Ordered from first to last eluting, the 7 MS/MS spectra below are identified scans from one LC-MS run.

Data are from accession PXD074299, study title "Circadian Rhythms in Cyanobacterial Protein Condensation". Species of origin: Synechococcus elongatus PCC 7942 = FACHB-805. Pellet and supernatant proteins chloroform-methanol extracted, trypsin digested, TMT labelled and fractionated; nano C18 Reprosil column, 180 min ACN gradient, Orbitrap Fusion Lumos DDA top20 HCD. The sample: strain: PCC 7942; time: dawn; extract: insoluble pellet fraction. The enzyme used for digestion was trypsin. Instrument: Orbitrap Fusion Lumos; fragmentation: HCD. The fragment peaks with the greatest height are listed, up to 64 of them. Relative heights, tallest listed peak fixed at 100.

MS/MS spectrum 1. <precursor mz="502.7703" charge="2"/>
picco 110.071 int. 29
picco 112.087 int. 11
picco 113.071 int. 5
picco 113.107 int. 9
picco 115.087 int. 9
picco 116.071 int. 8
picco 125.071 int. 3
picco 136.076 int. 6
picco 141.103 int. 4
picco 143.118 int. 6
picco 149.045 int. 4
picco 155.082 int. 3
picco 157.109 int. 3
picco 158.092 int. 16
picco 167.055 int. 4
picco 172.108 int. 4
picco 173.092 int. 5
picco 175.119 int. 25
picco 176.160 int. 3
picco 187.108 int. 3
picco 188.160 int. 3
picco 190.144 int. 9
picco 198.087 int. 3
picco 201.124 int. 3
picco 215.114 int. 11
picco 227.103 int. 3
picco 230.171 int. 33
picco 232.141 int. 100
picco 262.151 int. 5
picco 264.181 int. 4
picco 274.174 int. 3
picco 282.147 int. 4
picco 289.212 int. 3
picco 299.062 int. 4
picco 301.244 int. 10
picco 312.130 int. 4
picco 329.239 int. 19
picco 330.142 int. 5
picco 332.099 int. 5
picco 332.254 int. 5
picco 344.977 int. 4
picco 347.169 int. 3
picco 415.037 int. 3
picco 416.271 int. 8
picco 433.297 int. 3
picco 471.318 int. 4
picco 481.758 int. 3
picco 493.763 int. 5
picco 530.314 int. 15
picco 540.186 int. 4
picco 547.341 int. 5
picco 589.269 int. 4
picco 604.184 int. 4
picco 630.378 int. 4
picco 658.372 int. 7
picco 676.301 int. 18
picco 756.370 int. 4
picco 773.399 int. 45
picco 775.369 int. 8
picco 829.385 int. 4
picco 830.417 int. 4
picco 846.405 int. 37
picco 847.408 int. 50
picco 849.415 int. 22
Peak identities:
175.119,y(1)
232.141,y(2)
347.169,y(3)
589.269,y(5)
676.301,y(6)
329.239,b(1)
416.271,b(2)
530.314,b(3)
658.372,b(4)
773.399,b(5)
830.417,b(6)
157.109,y(1)-H2O
158.092,y(1)-NH3
215.114,y(2)-NH3
330.142,y(3)-NH3
756.370,b(5)-NH3
301.244,a(1)
630.378,a(4)
493.763,p-H2O^2
112.087,R-NH3 immonium
230.171,tag ion
Proposed sequence: [TMT6plex]-VSNQDGR
Match probability: 99%
Formula: C37[13C]4H70N13[15N]O15 | Theoretical neutral mass: 1003.5250 Da | Intensity explained: 53% | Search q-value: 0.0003 | Residues whose order the peaks leave open: none

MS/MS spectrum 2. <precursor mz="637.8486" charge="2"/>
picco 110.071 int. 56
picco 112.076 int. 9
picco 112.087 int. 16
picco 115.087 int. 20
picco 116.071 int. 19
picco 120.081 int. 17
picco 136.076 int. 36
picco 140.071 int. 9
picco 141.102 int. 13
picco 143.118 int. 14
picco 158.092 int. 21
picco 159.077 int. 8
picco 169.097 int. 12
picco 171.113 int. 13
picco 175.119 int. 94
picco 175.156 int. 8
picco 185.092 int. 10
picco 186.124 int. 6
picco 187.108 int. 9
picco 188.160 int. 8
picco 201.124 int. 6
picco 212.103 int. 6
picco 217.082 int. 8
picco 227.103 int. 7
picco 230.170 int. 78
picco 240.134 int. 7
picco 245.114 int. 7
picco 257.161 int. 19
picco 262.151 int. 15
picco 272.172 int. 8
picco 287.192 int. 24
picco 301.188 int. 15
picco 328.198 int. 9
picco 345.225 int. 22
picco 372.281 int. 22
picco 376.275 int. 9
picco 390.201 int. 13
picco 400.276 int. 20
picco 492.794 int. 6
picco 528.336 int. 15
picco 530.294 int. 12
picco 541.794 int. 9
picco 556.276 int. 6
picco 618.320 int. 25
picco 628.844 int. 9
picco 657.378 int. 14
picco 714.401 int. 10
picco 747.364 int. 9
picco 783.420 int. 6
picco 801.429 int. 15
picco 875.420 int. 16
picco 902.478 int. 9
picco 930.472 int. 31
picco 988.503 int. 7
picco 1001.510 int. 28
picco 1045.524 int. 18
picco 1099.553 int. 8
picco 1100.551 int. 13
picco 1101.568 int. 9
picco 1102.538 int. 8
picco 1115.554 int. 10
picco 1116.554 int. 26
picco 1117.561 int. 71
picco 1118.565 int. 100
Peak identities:
175.119,y(1)
345.225,y(3)
618.320,y(6)
747.364,y(7)
875.420,y(8)
988.503,y(9)
287.192,b(1)
400.276,b(2)
528.336,b(3)
657.378,b(4)
714.401,b(5)
801.429,b(6)
930.472,b(7)
1001.510,b(8)
158.092,y(1)-NH3
257.161,y(2)-NH3
328.198,y(3)-NH3
783.420,b(6)-H2O
372.281,a(2)
902.478,a(7)
628.844,p-H2O^2
112.087,R-NH3 immonium
230.170,tag ion
Proposed sequence: [TMT6plex]-GIQEGSEAVR
Match probability: 99%
Formula: C50[13C]4H92N15[15N]O19 | Theoretical neutral mass: 1273.6829 Da | Intensity explained: 44% | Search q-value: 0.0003 | Residues whose order the peaks leave open: none

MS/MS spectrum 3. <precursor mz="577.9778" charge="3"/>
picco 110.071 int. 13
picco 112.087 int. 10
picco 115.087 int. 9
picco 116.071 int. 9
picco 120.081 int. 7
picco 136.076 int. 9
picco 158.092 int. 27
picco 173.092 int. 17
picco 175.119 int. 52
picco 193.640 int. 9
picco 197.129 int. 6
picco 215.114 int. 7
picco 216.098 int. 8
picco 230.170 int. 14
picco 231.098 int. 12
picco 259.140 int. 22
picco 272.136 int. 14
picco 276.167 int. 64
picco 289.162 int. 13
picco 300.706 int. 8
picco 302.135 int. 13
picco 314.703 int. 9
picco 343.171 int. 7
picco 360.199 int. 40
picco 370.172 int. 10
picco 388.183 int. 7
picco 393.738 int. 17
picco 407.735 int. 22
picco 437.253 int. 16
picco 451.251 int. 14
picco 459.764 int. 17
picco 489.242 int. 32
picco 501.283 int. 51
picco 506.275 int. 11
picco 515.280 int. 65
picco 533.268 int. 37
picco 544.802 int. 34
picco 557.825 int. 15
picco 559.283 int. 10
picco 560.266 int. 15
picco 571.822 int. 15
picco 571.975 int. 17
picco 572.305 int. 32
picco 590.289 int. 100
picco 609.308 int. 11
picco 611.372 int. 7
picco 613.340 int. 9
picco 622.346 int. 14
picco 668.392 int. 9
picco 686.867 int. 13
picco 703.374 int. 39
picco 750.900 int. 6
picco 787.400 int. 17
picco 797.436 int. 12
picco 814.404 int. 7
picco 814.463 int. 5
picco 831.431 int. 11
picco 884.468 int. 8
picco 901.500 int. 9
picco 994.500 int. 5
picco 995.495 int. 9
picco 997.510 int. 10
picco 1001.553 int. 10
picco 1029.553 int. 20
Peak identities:
175.119,y(1)
289.162,y(3)
360.199,y(4)
489.242,y(5)
590.289,y(6)
703.374,y(7)
831.431,y(8)
193.640,b(1)^2
314.703,b(3)^2
814.463,b(5)
407.735,b(5)^2
901.500,b(6)
451.251,b(6)^2
1029.553,b(7)
515.280,b(7)^2
571.822,b(8)^2
622.346,b(9)^2
686.867,b(10)^2
750.900,b(12)^2
158.092,y(1)-NH3
215.114,y(2)-NH3
272.136,y(3)-NH3
343.171,y(4)-NH3
814.404,y(8)-NH3
611.372,b(3)-NH3
668.392,b(4)-NH3
797.436,b(5)-NH3
884.468,b(6)-NH3
506.275,b(7)-H2O^2
613.340,b(9)-H2O^2
1001.553,a(7)
571.975,p-H2O^3
572.305,p-NH3^3
216.098,SQ internal
231.098,TE internal
302.135,TEA internal
112.087,R-NH3 immonium
230.170,tag ion
Proposed sequence: [TMT6plex]-RIEGESQITEAGGR
Match probability: 99%
Formula: C68[13C]4H123N22[15N]O26 | Theoretical neutral mass: 1730.9114 Da | Intensity explained: 62% | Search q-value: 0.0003 | Residues whose order the peaks leave open: I2-E3, G4-E5

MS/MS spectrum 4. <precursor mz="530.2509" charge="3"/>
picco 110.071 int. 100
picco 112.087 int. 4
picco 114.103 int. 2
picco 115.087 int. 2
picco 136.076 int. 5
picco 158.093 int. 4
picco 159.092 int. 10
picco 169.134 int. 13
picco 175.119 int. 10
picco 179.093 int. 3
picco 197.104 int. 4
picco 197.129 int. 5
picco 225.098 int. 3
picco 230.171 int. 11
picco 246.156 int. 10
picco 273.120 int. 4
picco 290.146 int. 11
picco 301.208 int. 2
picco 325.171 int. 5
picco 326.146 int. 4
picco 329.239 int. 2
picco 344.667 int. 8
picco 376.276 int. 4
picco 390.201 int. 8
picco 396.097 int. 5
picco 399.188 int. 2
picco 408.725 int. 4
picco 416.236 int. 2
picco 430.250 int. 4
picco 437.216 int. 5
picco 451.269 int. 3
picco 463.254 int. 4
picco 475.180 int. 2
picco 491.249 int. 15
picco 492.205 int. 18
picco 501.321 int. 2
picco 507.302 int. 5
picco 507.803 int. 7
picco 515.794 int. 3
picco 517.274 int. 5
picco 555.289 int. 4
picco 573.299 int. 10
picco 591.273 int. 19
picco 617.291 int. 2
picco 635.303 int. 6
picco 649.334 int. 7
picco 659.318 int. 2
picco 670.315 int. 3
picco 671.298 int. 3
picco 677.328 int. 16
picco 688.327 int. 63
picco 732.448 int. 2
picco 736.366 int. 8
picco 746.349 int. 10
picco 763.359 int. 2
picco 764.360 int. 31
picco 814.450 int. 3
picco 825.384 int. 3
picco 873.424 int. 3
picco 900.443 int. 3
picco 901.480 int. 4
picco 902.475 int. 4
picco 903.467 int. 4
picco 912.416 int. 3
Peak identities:
290.146,y(2)
492.205,y(4)
591.273,y(5)
688.327,y(6)
344.667,y(6)^2
825.384,y(7)
912.416,y(8)
390.201,b(1)
491.249,b(2)
677.328,b(3)
764.360,b(4)
273.120,y(2)-NH3
475.180,y(4)-NH3
670.315,y(6)-H2O
671.298,y(6)-NH3
659.318,b(3)-H2O
746.349,b(4)-H2O
463.254,a(2)
649.334,a(3)
736.366,a(4)
169.134,PV-CO internal
197.104,SH-CO internal
197.129,PV internal
225.098,SH internal
399.188,PVSD internal
555.289,PVSDR internal
110.071,H immonium
112.087,R-NH3 immonium
159.092,W immonium
230.171,tag ion
Proposed sequence: [TMT6plex]-C[Carbamidomethyl]TWSHPVSDRD
Match probability: 99%
Formula: C64[13C]4H102N19[15N]O22S | Theoretical neutral mass: 1587.7303 Da | Intensity explained: 74% | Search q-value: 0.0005 | Residues whose order the peaks leave open: S8-D9, R10-D11

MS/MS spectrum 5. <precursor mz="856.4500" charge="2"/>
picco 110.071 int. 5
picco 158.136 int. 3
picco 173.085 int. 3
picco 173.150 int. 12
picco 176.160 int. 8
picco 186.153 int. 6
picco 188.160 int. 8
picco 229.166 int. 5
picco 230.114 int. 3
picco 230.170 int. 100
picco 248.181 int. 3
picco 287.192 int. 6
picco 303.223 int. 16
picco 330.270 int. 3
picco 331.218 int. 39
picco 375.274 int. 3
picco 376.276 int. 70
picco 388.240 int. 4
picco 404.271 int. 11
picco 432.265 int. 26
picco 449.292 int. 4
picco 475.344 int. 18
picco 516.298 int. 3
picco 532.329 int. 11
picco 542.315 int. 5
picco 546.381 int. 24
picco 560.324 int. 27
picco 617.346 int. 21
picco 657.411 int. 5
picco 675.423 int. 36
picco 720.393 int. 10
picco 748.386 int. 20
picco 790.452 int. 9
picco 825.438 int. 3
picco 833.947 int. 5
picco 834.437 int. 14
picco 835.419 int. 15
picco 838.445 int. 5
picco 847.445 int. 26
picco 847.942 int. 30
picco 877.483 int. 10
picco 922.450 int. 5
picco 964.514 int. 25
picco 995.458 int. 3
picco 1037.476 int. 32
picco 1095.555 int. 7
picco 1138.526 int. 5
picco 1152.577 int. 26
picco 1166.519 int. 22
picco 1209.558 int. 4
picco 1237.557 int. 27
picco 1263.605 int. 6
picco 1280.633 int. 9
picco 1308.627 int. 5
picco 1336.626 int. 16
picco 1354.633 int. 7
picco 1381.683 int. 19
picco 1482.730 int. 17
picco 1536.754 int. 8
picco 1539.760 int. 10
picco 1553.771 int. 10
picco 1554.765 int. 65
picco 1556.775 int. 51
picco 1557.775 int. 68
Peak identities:
376.276,y(1)
475.344,y(2)
546.381,y(3)
675.423,y(4)
790.452,y(5)
877.483,y(6)
964.514,y(7)
1095.555,y(8)
1152.577,y(9)
1280.633,y(10)
1381.683,y(11)
331.218,b(1)
432.265,b(2)
560.324,b(3)
617.346,b(4)
748.386,b(5)
835.419,b(6)
922.450,b(7)
1037.476,b(8)
1166.519,b(9)
1237.557,b(10)
1336.626,b(11)
657.411,y(4)-H2O
1263.605,y(10)-NH3
542.315,b(3)-H2O
303.223,a(1)
404.271,a(2)
532.329,a(3)
720.393,a(5)
1138.526,a(9)
1209.558,a(10)
1308.627,a(11)
847.445,p-H2O^2
847.942,p-NH3^2
230.114,TQ internal
230.170,tag ion
Proposed sequence: [TMT6plex]-TTQGMSSDEAVK[TMT6plex]
Match probability: 99%
Formula: C65[13C]8H124N16[15N]2O26S | Theoretical neutral mass: 1710.8864 Da | Intensity explained: 68% | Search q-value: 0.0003 | Residues whose order the peaks leave open: none

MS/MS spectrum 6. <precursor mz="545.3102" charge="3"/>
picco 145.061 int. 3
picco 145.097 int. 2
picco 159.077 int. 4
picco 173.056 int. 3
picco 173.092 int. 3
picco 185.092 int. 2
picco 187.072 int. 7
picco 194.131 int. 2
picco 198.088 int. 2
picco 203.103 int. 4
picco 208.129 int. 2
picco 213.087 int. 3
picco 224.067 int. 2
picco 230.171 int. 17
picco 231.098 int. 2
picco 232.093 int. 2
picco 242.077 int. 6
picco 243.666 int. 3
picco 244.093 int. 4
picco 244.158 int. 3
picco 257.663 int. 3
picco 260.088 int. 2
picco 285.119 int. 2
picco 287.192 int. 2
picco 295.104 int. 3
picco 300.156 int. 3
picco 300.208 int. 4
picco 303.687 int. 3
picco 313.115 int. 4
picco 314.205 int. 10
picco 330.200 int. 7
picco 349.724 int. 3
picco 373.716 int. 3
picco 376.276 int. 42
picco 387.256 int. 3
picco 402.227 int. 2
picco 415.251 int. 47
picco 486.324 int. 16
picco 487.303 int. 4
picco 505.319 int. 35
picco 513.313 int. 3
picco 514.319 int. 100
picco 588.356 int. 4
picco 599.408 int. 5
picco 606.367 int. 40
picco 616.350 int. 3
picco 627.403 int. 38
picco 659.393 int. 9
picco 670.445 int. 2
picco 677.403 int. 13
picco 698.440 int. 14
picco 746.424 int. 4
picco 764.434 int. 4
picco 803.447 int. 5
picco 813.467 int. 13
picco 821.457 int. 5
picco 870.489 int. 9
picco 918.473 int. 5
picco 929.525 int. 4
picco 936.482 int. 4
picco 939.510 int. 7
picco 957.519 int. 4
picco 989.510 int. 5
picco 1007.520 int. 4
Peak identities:
376.276,y(1)
505.319,y(2)
606.367,y(3)
303.687,y(3)^2
677.403,y(4)
764.434,y(5)
821.457,y(6)
936.482,y(7)
1007.520,y(8)
287.192,b(1)
415.251,b(2)
514.319,b(3)
627.403,b(4)
698.440,b(5)
813.467,b(6)
870.489,b(7)
957.519,b(8)
487.303,y(2)-H2O
244.158,y(2)-H2O^2
588.356,y(3)-H2O
659.393,y(4)-H2O
330.200,y(4)-H2O^2
746.424,y(5)-H2O
373.716,y(5)-H2O^2
803.447,y(6)-H2O
402.227,y(6)-H2O^2
918.473,y(7)-H2O
989.510,y(8)-H2O
939.510,b(8)-H2O
387.256,a(2)
486.324,a(3)
599.408,a(4)
670.445,a(5)
929.525,a(8)
145.061,GS internal
145.097,AT-CO internal
159.077,SA internal
173.056,DG internal
173.092,AT internal
187.072,AD internal
203.103,TE-CO internal
213.087,TE-H2O internal
231.098,TE internal
242.077,DGS-H2O internal
244.093,ADG internal
260.088,DGS internal
300.156,IAD internal
230.171,tag ion
Proposed sequence: [TMT6plex]-GQVIADGSATEK[TMT6plex]
Match probability: 99%
Formula: C64[13C]8H122N16[15N]2O24 | Theoretical neutral mass: 1632.9088 Da | Intensity explained: 91% | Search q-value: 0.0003 | Residues whose order the peaks leave open: none

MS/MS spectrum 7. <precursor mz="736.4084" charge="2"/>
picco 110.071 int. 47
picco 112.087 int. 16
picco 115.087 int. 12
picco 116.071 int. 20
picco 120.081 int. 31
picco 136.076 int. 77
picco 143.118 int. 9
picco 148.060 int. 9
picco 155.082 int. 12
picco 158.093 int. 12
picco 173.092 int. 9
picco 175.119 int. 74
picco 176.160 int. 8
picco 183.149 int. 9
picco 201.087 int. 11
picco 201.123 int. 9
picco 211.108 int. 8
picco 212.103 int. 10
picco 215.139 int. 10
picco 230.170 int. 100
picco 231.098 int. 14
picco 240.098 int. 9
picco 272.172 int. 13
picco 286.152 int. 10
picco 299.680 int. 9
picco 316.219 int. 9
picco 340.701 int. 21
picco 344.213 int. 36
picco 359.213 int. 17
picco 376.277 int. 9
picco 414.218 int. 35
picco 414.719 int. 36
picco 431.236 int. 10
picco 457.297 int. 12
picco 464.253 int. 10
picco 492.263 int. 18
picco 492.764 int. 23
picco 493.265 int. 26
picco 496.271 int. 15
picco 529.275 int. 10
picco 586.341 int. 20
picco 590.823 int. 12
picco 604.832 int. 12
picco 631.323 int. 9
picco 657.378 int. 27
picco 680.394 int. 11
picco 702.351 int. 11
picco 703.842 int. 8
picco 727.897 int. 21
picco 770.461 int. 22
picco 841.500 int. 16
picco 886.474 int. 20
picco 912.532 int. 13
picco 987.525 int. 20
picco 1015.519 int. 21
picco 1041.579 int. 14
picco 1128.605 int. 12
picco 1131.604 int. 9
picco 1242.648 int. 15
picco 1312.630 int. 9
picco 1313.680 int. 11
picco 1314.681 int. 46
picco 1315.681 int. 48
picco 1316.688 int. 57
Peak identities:
175.119,y(1)
431.236,y(3)
702.351,y(6)
886.474,y(8)
1015.519,y(9)
1128.605,y(10)
344.213,b(1)
457.297,b(2)
586.341,b(3)
657.378,b(4)
770.461,b(5)
841.500,b(6)
912.532,b(7)
1041.579,b(8)
158.093,y(1)-NH3
286.152,y(2)-NH3
316.219,a(1)
727.897,p-NH3^2
112.087,R-NH3 immonium
230.170,tag ion
Proposed sequence: [TMT6plex]-NLEAIAAEQQR
Match probability: 99%
Formula: C59[13C]4H107N18[15N]O21 | Theoretical neutral mass: 1470.7993 Da | Intensity explained: 37% | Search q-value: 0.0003 | Residues whose order the peaks leave open: none